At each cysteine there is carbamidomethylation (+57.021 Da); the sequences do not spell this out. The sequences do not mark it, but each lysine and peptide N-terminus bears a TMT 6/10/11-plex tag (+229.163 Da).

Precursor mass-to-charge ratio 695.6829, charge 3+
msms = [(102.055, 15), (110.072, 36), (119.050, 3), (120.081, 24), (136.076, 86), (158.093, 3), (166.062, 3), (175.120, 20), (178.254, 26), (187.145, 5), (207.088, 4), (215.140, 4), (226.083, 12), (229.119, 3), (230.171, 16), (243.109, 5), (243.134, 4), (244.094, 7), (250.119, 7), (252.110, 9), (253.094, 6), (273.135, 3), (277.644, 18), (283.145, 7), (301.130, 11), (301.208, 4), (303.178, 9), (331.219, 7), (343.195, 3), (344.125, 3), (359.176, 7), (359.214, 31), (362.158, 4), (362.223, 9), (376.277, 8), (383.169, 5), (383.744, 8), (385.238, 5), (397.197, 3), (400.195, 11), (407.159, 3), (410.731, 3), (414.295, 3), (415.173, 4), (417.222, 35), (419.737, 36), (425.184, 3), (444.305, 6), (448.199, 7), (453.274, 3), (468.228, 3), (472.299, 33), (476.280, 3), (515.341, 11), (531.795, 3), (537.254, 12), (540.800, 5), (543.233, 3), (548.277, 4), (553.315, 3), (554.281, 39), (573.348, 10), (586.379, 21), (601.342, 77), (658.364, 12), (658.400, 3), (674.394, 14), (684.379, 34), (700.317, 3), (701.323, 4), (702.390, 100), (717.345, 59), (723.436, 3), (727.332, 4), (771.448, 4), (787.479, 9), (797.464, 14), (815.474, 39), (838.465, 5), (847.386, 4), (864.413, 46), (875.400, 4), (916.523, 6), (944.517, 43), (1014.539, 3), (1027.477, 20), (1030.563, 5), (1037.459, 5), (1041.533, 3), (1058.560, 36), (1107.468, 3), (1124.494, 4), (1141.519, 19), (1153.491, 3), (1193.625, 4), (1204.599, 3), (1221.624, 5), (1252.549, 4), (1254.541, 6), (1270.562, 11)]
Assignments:
* 175.120 = y_1 +R
* 303.178 = y_2 +Q
* 417.222 = y_3 +N
* 554.281 = y_4 +H
* 277.644 = y_4^2+
* 717.345 = y_5 +Y
* 359.176 = y_5^2+
* 864.413 = y_6 +F
* 1027.477 = y_7 +Y
* 1141.519 = y_8 +N
* 1270.562 = y_9 +E
* 359.214 = b_1 +E
* 472.299 = b_2 +L
* 601.342 = b_3 +E
* 702.390 = b_4 +T
* 815.474 = b_5 +L
* 944.517 = b_6 +E
* 1058.560 = b_7 +N
* 1221.624 = b_8 +Y
* 158.093 = y_1-NH3
* 400.195 = y_3-NH3
* 537.254 = y_4-NH3
* 700.317 = y_5-NH3
* 847.386 = y_6-NH3
* 1124.494 = y_8-NH3
* 1252.549 = y_9-H2O
* 684.379 = b_4-H2O
* 797.464 = b_5-H2O
* 1041.533 = b_7-NH3
* 1204.599 = b_8-NH3
* 331.219 = a_1
* 444.305 = a_2
* 573.348 = a_3
* 674.394 = a_4
* 787.479 = a_5
* 916.523 = a_6
* 1030.563 = a_7
* 1193.625 = a_8
* 187.145 = internal TL-CO
* 215.140 = internal TL
* 226.083 = internal EN-H2O
* 243.109 = internal NQ
* 243.134 = internal LE
* 244.094 = internal EN
* 252.110 = internal HN
* 273.135 = internal YH-CO
* 301.130 = internal YH
* 407.159 = internal ENY
* 415.173 = internal YHN
* 425.184 = internal NYF
* 448.199 = internal FYH
* 543.233 = internal YHNQ
* 102.055 = imm. E
* 110.072 = imm. H
* 120.081 = imm. F
* 136.076 = imm. Y
* 230.171 = cleaved tag
Interpretation: ELETLENYFYHNQR (very high, 99%)
PTMs: only the fixed ones | Molecular formula: C91[13C]4H138N23[15N]O29 | Theoretical neutral mass: 2084.0166 Da | Mass error: +4.9 ppm | Intensity explained: 80% | Bond coverage: 13 of 13 | Protein match: Histidine kinase (Dhaf_0099, B8FY63) | Taxon: Desulfitobacterium hafniense | Neutral mass: 2084.027 Da

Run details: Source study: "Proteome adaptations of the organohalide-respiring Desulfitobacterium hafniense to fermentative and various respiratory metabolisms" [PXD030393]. Organism of origin: Desulfitobacterium hafniense DCB-2. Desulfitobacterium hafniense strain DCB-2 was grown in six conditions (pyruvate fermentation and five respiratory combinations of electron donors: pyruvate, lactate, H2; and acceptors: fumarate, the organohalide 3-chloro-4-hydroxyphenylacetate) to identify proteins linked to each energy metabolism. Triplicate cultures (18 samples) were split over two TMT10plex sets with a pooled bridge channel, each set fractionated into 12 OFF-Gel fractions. The digestion used trypsin. The instrument was Orbitrap Fusion Lumos, and the fragmentation method was HCD.